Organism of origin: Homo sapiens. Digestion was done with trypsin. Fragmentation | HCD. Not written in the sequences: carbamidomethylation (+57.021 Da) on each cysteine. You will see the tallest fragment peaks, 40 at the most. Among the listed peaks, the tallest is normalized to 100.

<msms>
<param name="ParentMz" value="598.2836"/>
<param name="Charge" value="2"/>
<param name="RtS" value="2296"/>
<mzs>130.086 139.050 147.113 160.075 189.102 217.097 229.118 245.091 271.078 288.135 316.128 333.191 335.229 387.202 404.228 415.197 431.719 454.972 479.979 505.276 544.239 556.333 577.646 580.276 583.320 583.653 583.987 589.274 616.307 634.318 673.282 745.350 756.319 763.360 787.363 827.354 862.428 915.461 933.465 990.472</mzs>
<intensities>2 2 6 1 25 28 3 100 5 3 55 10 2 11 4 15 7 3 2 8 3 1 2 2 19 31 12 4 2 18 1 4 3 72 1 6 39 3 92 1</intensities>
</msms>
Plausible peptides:
#1 [Acetyl]-YGAVEETAWK [very high, 99%]
Modifications: acetylation on the N-terminus | Elemental formula: C55H78N12O18 | Error: -2.6 ppm | Explained intensity: 75% | Cleavages seen: 8 of 9 | Source protein: bMERB domain-containing protein 1 (BMERB1, Q96MC5) | Order not shown by the fragments: Y1-G2
Peak identities: y1-NH3 130.09, y1 147.11, VE internal 229.12, b2-H2O 245.09, b3-H2O 316.13, y2 333.19, y3-NH3 387.20, y3 404.23, b4-H2O 415.20, y7^2+ 431.72, y4 505.28, b5-H2O 544.24, prec-H2O^2+ 589.27, y5-H2O 616.31, y5 634.32, b6-H2O 673.28, y6-H2O 745.35, y6 763.36, y7 862.43, y8-H2O 915.46, y8 933.47